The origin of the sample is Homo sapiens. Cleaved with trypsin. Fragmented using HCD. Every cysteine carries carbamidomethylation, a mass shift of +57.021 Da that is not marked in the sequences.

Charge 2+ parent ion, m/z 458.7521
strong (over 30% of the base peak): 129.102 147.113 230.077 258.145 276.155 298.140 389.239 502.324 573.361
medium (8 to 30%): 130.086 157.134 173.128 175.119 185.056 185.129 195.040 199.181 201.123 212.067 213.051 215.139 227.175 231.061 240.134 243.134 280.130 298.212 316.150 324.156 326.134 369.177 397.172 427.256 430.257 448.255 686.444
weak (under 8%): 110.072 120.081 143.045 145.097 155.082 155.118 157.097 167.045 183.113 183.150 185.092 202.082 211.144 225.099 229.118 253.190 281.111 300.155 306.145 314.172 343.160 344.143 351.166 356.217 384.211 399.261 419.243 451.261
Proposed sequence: DN[Deamidated]LAILEK (prob. 99%)
Modified residues: deamidation on N2
Molecular formula: C40H69N9O15
Calculated mass: 915.4913 Da
Error: -1.8 ppm
Matched intensity: 66%
Bond coverage: 6 of 7
Protein's organism: Homo sapiens
Observed mass: 915.490 Da
Fragment ions: 147.11 [y1], 276.16 [y2], 389.24 [y3], 502.32 [y4], 573.36 [y5], 686.44 [y6], 231.06 [b2], 344.14 [b3], 129.10 [y1-H2O], 130.09 [y1-NH3], 258.15 [y2-H2O], 213.05 [b2-H2O], 326.13 [b3-H2O], 397.17 [b4-H2O], 316.15 [a3], 157.13 [internal-LA-CO], 185.13 [internal-LA], 199.18 [internal-IL-CO], 201.12 [internal-N[Deamidated]L-CO], 215.14 [internal-LE-CO], 227.18 [internal-IL], 229.12 [internal-N[Deamidated]L], 243.13 [internal-LE], 298.21 [internal-LAI], 300.16 [internal-N[Deamidated]LA], 356.22 [internal-ILE], 427.26 [internal-AILE]